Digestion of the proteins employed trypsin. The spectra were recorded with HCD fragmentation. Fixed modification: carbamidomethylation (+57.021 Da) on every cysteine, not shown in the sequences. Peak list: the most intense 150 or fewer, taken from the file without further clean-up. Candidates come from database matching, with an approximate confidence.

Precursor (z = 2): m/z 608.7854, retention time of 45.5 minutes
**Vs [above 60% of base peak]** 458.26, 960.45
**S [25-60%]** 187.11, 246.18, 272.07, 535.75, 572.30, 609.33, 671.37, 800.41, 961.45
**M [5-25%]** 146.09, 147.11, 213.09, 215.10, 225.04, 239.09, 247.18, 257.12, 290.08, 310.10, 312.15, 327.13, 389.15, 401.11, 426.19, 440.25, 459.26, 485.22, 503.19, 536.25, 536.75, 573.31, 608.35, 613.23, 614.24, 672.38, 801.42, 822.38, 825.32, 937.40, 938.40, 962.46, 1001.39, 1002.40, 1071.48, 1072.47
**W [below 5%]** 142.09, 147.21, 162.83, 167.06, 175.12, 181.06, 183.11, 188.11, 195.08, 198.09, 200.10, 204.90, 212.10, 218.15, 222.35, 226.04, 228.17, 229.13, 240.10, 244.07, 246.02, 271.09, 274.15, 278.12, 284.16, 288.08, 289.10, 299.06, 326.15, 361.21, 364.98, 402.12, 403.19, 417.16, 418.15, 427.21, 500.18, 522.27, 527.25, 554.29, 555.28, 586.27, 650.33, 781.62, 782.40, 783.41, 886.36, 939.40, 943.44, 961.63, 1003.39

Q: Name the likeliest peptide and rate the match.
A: GAQCEVNPDVK
Confidence in the match: 99%

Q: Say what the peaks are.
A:
mz,ion
147.11,y1+
246.18,y2+
361.21,y3+
458.26,y4+
572.30,y5+
671.37,y6+
800.41,y7+
960.45,y8+
257.12,b3+
417.16,b4+
228.17,y2-H2O+
440.25,y4-H2O+
555.28,y5-NH3+
782.40,y7-H2O+
1071.48,y9-NH3+
535.75,y9-H2O++
229.13,a3+
187.11,int. DV-CO
200.10,int. AQ
212.10,int. NP
213.09,int. PD
215.10,int. DV
272.07,int. CE-H2O
289.10,int. QC
290.08,int. CE
312.15,int. PDV
327.13,int. NPD
389.15,int. CEV
426.19,int. VNPD
503.19,int. CEVN
188.11,int. DV-CO 13C
247.18,y2+ 13C
459.26,y4+ 13C
536.25,y9-H2O++ 13C
536.75,y9-H2O++ 13C2
573.31,y5+ 13C
672.38,y6+ 13C
801.42,y7+ 13C
961.45,y8+ 13C
962.46,y8+ 13C2

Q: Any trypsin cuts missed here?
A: Missed cleavages: none.

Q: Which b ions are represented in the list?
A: b3 and b4.

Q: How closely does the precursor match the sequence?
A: Calc. m/z 608.7850, error +0.7 ppm.

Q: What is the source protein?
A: Isoprenoid biosynthesis protein ElbB (B9G79_15470, A0A1Z3NBQ5, Bdellovibrio bacteriovorus), residues 107 to 117.